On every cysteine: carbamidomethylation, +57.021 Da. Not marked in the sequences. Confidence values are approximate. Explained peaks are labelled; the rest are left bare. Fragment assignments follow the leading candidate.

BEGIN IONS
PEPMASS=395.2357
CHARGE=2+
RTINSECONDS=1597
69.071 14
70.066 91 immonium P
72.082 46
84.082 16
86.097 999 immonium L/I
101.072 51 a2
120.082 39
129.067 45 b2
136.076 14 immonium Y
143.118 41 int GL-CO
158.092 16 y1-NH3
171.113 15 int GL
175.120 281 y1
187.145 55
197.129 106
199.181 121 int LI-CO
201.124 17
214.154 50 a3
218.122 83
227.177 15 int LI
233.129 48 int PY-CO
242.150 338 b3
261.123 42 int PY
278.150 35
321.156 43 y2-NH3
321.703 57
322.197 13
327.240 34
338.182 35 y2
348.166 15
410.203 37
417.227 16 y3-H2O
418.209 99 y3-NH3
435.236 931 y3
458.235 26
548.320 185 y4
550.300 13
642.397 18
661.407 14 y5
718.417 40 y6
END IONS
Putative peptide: AGLIPYR, high
Elemental formula: C37H60N10O9; Calculated monoisotopic mass: 788.4545 Da; Bonds covered: 6 of 6; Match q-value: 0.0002; Organism: Verticillium dahliae; Precursor neutral mass: 788.457 Da

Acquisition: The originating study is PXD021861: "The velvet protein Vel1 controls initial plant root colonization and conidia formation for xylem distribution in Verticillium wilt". The sample comes from Verticillium dahliae JR2. Conditions of this sample: strain: JR2; material: vegetative mycelium; medium: potato dextrose medium; time: 72 h growth; extract: GFP-Trap affinity pull-down eluate. The peptides come from proteins digested with trypsin. Acquired on Q Exactive HF with HCD.